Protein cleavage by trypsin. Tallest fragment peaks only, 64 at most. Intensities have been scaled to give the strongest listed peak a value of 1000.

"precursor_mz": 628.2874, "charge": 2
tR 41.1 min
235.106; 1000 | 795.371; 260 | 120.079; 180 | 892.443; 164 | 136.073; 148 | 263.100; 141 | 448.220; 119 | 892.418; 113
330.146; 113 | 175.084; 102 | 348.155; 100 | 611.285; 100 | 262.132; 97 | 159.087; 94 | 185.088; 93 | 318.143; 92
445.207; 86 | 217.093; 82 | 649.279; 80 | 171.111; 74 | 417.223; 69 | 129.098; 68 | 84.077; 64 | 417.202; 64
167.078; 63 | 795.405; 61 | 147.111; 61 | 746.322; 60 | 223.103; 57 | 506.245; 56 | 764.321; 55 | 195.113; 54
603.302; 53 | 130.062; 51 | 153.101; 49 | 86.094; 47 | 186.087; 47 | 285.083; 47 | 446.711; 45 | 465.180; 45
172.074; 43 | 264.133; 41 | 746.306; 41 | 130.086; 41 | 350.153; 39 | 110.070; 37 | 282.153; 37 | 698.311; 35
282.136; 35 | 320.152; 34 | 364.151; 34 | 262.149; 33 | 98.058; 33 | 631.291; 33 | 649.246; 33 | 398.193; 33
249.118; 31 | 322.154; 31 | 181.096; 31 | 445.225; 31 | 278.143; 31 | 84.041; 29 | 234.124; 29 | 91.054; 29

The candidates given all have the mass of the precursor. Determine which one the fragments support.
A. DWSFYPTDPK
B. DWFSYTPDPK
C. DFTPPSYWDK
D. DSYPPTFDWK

C = DFTPPSYWDK. The b and y ion matches total 1 for A, 1 for B, 11 for C and 2 for D.

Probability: 99%
Assignments: y(1) (147.111) | y(2) (262.132) | y(3) (448.220) | y(4) (611.285) | y(5) (698.311) | y(6) (795.371) | y(6)++ (398.193) | y(7) (892.418) | y(7)++ (446.711) | b(2) (263.100) | b(3) (364.151) | y(1)-NH3 (130.086) | a(2) (235.106) | internal PS-H2O (167.078) | internal PS (185.088) | internal PP (195.113) | internal FT (249.118) | internal YW-CO (322.154) | internal PSY-H2O (330.146) | internal PSY (348.155) | internal YW (350.153) | internal PPSY (445.207) | internal YWD (465.180) | internal PPSYW (631.291) | internal PPSYWD (746.306) | imm. F (120.079) | imm. Y (136.073)